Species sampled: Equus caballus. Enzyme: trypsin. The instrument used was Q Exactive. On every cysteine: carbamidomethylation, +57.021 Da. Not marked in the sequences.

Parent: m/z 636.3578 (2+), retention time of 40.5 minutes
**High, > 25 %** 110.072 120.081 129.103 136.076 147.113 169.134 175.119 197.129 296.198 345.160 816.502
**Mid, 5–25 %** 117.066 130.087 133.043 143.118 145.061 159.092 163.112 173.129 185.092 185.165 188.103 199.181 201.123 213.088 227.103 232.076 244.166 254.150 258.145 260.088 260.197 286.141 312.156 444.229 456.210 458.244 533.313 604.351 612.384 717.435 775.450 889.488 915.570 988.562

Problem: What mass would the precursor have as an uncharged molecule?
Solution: The expression (m/z − 1.00728) × 2 evaluates to 1270.701 Da.

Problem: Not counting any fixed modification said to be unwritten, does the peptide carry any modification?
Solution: No reportable modification.

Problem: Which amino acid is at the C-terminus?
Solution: K, lysine.

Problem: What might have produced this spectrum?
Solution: SGDPVVIACLIK
Confidence: confident

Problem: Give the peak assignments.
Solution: 147.113 y1 | 260.197 y2 | 533.313 y4 | 604.351 y5 | 717.435 y6 | 816.502 y7 | 915.570 y8 | 145.061 b2 | 260.088 b3 | 456.210 b5 | 129.103 y1-H2O | 130.087 y1-NH3 | 117.066 a2 | 296.198 internal PVV | 312.156 internal DPV | 345.160 internal IAC | 444.229 internal VIAC | 458.244 internal IACL | 133.043 imm(C(cam))

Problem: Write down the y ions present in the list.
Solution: y1, y2, y4, y5, y6, y7 and y8.

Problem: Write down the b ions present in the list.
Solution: b2, b3 and b5.